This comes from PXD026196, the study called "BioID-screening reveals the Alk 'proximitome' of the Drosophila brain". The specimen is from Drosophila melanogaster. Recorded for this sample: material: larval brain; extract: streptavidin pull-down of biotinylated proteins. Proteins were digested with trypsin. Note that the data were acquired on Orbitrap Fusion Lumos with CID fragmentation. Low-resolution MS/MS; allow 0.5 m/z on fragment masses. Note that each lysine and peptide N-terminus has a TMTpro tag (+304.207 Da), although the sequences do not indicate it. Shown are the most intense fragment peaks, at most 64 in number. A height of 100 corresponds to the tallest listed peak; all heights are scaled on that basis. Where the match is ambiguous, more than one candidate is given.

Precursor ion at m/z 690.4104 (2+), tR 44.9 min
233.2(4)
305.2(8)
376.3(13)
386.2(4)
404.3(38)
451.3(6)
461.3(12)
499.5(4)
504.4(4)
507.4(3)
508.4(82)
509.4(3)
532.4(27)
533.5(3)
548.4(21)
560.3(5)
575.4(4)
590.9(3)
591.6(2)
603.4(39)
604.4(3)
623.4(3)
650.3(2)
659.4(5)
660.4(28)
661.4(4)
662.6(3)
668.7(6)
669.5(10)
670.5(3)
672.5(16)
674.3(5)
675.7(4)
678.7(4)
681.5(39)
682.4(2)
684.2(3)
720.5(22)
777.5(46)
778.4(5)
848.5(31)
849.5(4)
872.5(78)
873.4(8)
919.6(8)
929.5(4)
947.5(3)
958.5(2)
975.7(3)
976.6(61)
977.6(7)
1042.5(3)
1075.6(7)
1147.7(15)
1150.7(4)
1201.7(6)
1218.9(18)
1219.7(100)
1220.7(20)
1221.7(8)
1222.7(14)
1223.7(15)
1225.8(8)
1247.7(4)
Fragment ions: 451.3 is y1 +K | 508.4 is y2 +G | 623.4 is y3 +D | 720.5 is y4 +P | 777.5 is y5 +G | 848.5 is y6 +A | 919.6 is y7 +A | 976.6 is y8 +G | 404.3 is b1 +V | 461.3 is b2 +G | 532.4 is b3 +A | 603.4 is b4 +A | 660.4 is b5 +G | 872.5 is b7 +PD | 929.5 is b8 +G | 958.5 is y8-18 | 376.3 is a1 | 504.4 is a3 | 681.5 is precursor-18^2 | 509.4 is y2 isotope | 533.5 is b3 isotope | 604.4 is b4 isotope | 661.4 is b5 isotope | 778.4 is y5 isotope | 849.5 is y6 isotope | 873.4 is b7 isotope | 977.6 is y8 isotope
First choice: VGAAGPDGK - 99%
Mods: only the fixed ones
Molecular formula: C48[13C]14H104N12[15N]4O18
Calculated monoisotopic mass: 1378.8066 Da
Precursor mass error: -0.2 ppm
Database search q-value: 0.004
Observed mass: 1378.806 Da
Order not shown by the fragments: none